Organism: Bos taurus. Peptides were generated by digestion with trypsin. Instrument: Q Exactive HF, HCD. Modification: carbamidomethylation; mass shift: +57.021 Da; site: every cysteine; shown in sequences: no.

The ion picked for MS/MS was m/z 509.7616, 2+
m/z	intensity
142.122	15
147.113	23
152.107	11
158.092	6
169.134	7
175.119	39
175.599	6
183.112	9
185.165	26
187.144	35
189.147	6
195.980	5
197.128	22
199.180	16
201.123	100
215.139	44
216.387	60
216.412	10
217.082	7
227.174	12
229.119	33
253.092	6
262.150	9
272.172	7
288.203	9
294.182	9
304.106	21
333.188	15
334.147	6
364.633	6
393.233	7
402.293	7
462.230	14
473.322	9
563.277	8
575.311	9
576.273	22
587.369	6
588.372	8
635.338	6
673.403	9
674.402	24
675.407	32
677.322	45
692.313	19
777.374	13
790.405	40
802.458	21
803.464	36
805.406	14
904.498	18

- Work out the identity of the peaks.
  201.123 (a(2)); 677.322 (y(6)); 790.405 (y(7)); 175.119 (y(1)); 229.119 (b(2)); 576.273 (y(5)); 333.188 (y(3)); 462.230 (y(4)); 262.150 (y(2)); 158.092 (y(1)-NH3)

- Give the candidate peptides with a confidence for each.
  DILTNEASR (confidence 0.99)